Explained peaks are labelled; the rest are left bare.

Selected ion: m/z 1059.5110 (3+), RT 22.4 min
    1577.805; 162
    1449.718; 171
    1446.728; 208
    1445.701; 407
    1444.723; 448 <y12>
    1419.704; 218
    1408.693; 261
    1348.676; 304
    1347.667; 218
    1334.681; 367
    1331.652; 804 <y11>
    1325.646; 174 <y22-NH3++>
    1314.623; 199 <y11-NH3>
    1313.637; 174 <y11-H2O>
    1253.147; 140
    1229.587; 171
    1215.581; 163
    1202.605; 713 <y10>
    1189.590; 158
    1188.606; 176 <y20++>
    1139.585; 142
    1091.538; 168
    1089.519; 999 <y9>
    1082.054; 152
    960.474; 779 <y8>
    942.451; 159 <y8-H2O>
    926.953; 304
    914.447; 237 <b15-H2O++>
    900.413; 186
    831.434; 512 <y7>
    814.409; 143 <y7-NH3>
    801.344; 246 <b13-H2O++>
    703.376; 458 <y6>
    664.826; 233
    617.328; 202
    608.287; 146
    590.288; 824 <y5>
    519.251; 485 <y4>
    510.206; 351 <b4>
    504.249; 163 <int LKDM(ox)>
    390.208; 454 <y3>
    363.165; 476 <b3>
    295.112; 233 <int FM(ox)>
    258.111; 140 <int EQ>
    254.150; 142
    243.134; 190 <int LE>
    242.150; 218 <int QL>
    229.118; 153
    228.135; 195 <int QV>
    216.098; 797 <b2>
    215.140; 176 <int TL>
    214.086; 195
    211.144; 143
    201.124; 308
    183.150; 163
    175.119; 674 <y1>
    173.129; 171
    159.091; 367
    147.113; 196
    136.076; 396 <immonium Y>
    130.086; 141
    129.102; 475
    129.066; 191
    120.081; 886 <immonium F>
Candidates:
  TNFM(ox)YQVDTLKDM(ox)LLELEEQLAESQR: high, 99%
Modifications: oxidation on M4 and oxidation on M13
Share of listed intensity explained: 64%
Bond coverage: 15 of 25
Neutral mass: 3175.511 Da
Residues whose order the peaks leave open: T1-N2, Y5-Q6, V7-L14, S24-Q25

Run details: The sample: strain: H9c2. Digest: trypsin. Ions fragmented via HCD.